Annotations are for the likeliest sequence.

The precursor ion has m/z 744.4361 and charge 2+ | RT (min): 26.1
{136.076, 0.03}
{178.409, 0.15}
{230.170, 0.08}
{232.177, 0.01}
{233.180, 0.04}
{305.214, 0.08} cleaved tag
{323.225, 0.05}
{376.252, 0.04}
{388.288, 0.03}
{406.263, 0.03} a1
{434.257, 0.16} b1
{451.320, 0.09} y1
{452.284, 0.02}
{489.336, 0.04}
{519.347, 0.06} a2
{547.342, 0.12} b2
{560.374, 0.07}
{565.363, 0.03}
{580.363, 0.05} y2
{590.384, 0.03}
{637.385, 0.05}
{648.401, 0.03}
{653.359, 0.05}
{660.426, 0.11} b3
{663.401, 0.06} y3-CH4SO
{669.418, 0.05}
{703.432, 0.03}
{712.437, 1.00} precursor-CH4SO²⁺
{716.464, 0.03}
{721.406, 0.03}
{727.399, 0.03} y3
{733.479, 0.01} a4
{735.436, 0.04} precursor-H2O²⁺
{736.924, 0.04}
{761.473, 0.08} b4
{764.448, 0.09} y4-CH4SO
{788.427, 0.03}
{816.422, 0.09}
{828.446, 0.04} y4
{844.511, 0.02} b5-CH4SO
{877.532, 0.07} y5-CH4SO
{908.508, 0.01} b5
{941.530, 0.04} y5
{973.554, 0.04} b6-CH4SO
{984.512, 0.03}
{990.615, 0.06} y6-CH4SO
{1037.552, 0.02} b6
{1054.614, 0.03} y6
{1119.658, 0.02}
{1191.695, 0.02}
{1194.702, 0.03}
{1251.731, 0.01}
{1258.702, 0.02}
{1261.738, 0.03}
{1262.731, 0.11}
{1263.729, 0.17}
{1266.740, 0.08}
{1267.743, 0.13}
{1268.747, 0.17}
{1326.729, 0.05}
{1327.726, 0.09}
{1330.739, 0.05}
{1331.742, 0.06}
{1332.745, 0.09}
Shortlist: {"[TMTpro]-EILTM[Oxidation]EK[TMTpro]": "99%"}
Mass error: +1.0 ppm; Bond coverage: 6 of 6; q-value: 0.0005; From protein: Kinetochore protein Spc24 (SPC24, Q8NBT2); Organism: Homo sapiens; Precursor neutral mass: 1486.858 Da

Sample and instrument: The sample comes from Homo sapiens. Sample details: strain: HCT116; material: cell lysate; extract: soluble fraction after 48-58 °C heat gradient; multiplexed treatments: water control, O-acetyl-ADP-ribose, ADP-ribose, nicotinamide, NAD, AMP (1 mM each). The protease used was trypsin. Mass spectrometer Orbitrap Fusion Lumos, fragmentation HCD.